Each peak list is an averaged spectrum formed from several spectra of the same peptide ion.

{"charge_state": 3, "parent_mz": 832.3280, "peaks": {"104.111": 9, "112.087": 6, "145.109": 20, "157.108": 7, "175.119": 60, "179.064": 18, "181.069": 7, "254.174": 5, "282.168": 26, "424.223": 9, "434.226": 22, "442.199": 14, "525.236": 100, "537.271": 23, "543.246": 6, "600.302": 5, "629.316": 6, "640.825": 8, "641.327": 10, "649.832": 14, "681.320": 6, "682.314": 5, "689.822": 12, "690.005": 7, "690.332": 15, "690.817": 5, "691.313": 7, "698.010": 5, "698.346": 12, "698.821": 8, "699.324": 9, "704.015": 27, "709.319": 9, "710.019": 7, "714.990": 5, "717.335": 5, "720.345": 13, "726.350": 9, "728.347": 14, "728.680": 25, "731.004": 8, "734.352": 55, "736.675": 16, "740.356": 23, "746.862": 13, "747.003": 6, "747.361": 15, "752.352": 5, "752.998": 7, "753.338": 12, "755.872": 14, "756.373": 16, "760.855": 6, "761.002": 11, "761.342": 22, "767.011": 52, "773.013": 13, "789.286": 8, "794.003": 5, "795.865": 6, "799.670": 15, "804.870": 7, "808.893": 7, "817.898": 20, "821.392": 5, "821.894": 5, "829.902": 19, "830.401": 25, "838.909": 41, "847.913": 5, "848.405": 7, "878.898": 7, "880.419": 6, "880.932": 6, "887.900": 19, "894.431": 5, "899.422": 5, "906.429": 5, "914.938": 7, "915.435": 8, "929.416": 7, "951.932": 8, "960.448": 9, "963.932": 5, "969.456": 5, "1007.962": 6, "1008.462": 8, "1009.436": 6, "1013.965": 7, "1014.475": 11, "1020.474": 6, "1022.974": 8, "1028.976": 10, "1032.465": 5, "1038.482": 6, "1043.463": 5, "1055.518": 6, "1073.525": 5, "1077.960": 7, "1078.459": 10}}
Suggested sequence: [iTRAQ4plex]-HC[Carbamidomethyl]T[Phospho]PS[Phospho]PDRS[Phospho]PELSSNRDR [almost certain, 98%]
Formula: C87[13C]3H150N32[15N]O42P3S
Matched intensity: 35%
Organism: Mus musculus
Residues whose order the peaks leave open: T3-D7, R8-S9, P10-E11, S13-D17
Ion assignments:
175.119 y(1)
734.352 y(6)
424.223 y(7)^2
1073.525 y(9)
537.271 y(9)^2
698.821 y(11)^2
282.168 b(1)
442.199 b(2)
157.108 y(1)-18
629.316 y(5)-18
1055.518 y(9)-18
649.832 y(11)-98^2
755.872 y(13)-98^2
887.900 y(15)-98^2
525.236 b(3)-98
789.286 b(5)-98
254.174 a(1)
799.670 precursor-98^3
112.087 imm(R-17)
145.109 cleaved tag
699.324 y(11)^2 isotope
756.373 y(13)-98^2 isotope

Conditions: The sample was taken from Mus musculus. How were the ions fragmented? By HCD.